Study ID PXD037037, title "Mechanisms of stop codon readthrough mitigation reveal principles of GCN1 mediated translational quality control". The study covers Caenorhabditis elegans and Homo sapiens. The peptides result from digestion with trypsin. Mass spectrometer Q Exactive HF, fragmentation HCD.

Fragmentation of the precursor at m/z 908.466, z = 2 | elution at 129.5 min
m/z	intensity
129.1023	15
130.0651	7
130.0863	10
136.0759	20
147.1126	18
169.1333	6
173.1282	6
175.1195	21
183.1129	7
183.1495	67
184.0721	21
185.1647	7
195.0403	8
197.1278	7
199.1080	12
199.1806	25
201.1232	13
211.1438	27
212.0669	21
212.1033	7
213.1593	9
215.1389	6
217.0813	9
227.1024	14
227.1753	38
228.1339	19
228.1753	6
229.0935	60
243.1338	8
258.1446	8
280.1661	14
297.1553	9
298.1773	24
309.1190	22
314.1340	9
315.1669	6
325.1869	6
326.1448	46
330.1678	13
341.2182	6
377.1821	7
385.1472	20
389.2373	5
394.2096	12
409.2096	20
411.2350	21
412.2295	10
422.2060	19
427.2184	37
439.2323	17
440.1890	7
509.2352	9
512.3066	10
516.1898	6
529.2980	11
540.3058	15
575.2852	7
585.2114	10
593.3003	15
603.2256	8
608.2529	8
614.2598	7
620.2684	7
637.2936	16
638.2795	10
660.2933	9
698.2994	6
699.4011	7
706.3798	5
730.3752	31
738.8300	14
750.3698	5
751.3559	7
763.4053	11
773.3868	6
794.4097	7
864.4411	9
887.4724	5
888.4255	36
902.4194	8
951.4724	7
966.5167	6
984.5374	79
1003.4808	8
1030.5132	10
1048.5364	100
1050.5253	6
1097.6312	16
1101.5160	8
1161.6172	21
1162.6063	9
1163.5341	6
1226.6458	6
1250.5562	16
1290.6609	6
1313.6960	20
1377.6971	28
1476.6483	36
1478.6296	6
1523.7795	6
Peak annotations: y1-H2O 129.10, y1-NH3 130.09, y1 147.11, b2-NH3 212.07, int(GLG) 228.13, b2 229.09, y2-H2O 258.14, int(PIS-H2O) 280.17, int(PIS) 298.18, b3-NH3 309.12, int(NPI) 325.19, b3 326.14, int(ISE) 330.17, y3 389.24, a4 411.24, b4-NH3 422.21, int(PISE) 427.22, b4 439.23, b5-NH3 509.24, y5-CH4SO 529.30, int(PISEL) 540.31, y5-H2O 575.29, y5 593.30, b6-H2O 637.29, b6-NH3 638.28, y7-CH4SO 699.40, y6 706.38, b7-H2O 750.37, b7-NH3 751.36, y7 763.41, y15++ 794.41, y8 864.44, y9 951.47, y10-CH4SO 984.54, y10-H2O 1030.51, y10 1048.54, y11 1161.62, y12 1290.66, y13-CH4SO 1313.70, y13 1377.70
Candidate sequences:
1) NNPISELPSTGLGM(ox)LEK - 99%
Mods: oxidation on M14
Formula: C77H130N20O28S
Explained intensity: 51%
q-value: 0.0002
From protein: ELRR (Extracellular Leucine-Rich Repeat) ONly (lron-9, O02329)
Protein's organism: Caenorhabditis elegans
Order not shown by the fragments: G13-M14, L15-E16